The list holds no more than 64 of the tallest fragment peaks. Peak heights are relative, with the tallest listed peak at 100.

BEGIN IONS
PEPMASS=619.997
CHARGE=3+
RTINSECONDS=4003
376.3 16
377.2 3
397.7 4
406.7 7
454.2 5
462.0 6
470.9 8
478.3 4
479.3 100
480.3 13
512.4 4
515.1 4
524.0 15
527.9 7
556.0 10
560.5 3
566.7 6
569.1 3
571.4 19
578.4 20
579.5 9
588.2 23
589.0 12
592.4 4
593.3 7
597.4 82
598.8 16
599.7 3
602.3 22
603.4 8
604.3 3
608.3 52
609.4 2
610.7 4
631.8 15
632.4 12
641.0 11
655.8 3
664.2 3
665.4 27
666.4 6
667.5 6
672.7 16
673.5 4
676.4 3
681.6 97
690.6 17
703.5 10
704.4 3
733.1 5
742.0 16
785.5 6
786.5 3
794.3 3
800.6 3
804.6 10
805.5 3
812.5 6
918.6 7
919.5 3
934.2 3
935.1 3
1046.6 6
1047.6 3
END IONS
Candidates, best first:
1. (tmt)-TGTLTTNQM(ox)SVCK(tmt) | confident
Explained intensity: 66%
Bond coverage: 9 of 12
Source protein: Sarcoplasmic/endoplasmic reticulum calcium ATPase 1 (Atp2a1, Q8R429)
Protein positions: 353-365
Protein's organism: Mus musculus
Residues whose order the peaks leave open: T1-L4
Assigned peaks:
mz,ion
376.3,y1
377.2,y1 iso1
470.9,y6²⁺
479.3,y2
480.3,y2 iso1
524.0,b8²⁺
527.9,y7²⁺
578.4,y3
579.5,y3 iso1
597.4,b9²⁺
602.3,b4
603.4,b4 iso1
631.8,b10-H2O²⁺
641.0,b10²⁺
665.4,y4
666.4,y4 iso1
681.6,b11-H2O²⁺
690.6,b11²⁺
703.5,b5
704.4,b5 iso1
742.0,b12²⁺
804.6,b6
805.5,b6 iso1
812.5,y5
918.6,b7
919.5,b7 iso1
1046.6,b8
1047.6,b8 iso1

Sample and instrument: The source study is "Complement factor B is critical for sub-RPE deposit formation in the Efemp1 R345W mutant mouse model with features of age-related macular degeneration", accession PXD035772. Species: Mus musculus. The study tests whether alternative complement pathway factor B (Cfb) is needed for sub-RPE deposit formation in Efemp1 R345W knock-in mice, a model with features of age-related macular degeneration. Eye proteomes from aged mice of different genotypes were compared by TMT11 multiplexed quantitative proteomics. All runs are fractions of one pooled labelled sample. The peptides come from proteins digested with trypsin. MS/MS on Orbitrap Fusion Lumos, fragmentation by CID. Fragment m/z values are accurate only to about 0.5.